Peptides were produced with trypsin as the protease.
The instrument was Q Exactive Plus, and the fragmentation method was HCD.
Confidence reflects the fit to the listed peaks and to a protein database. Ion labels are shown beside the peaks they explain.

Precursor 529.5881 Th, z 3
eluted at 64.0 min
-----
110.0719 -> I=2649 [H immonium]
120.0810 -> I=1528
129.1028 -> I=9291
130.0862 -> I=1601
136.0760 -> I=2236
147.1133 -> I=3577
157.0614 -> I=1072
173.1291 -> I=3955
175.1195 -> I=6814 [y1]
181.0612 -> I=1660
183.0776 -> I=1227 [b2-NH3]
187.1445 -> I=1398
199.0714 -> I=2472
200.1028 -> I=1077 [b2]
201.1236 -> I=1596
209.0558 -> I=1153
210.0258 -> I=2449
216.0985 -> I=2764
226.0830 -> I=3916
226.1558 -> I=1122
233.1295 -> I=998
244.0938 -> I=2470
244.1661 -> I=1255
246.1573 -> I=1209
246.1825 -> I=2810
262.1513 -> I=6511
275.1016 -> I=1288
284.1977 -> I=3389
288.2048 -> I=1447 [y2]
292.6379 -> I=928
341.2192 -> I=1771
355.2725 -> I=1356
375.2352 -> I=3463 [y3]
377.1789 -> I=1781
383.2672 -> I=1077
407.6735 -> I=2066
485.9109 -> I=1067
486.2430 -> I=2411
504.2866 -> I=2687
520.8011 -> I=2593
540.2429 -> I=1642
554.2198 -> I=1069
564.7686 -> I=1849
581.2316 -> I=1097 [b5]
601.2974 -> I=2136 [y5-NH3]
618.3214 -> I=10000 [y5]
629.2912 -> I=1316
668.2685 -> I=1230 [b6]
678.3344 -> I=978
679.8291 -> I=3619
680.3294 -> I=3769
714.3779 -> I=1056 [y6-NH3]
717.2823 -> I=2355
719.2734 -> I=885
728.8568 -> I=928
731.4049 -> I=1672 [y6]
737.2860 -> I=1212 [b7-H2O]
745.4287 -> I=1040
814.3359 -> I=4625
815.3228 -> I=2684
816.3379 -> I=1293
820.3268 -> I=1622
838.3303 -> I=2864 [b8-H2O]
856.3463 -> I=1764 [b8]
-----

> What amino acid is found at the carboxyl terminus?
Residue: arginine (R).

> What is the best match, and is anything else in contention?
1) AQEHDSSTLNESIR, probability 99%

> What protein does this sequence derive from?
Protein YIPF6 (Yipf6, Q8BR70), residues 46 to 59.

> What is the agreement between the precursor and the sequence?
That is an error of +5.8 ppm, since the calculated m/z is 529.5850.